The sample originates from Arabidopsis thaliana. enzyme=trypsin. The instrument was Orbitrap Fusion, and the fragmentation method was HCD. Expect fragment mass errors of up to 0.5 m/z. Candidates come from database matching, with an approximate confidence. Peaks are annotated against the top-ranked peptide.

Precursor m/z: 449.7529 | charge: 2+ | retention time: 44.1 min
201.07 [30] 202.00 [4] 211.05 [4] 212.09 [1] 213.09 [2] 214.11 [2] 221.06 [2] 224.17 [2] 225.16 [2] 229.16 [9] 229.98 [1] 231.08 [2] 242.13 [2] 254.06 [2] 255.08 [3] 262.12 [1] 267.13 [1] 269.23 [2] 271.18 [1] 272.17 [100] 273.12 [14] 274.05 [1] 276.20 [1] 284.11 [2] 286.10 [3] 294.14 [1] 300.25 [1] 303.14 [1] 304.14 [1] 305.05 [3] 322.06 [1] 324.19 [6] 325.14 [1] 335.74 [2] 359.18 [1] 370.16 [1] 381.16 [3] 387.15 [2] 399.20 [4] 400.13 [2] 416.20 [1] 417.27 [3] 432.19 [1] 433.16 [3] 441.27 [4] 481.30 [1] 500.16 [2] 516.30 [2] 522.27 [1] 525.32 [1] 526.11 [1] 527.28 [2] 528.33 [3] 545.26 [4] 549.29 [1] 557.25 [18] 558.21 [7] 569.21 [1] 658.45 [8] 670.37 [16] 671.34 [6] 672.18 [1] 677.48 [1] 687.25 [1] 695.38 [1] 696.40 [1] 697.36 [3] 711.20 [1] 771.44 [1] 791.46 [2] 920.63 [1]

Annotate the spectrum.
272.17 -> y2 | 500.16 -> y4 | 557.25 -> y5 | 670.37 -> y6 | 229.16 -> b2 | 399.20 -> b4 | 254.06 -> y2-H2O | 255.08 -> y2-NH3 | 211.05 -> b2-H2O | 324.19 -> b3-H2O | 381.16 -> b4-H2O | 201.07 -> a2 | 558.21 -> y5 iso1 | 671.34 -> y6 iso1

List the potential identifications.
EVLGLDPR
Estimated confidence: very strong, 99%
Alternatives: none

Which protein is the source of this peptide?
Malate dehydrogenase 2, peroxisomal (PMDH2, Q9ZP05), residues 201 to 208 (other genes whose proteins hold it: 1).

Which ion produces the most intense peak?
The signal at m/z 272.17 corresponds to y2, namely the last 2 residues (PR), charge 1+.

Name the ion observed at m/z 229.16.
It is b2 at m/z 229.16: the first 2 residues (EV), charge 1+.

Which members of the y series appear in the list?
y2, y4, y5 and y6.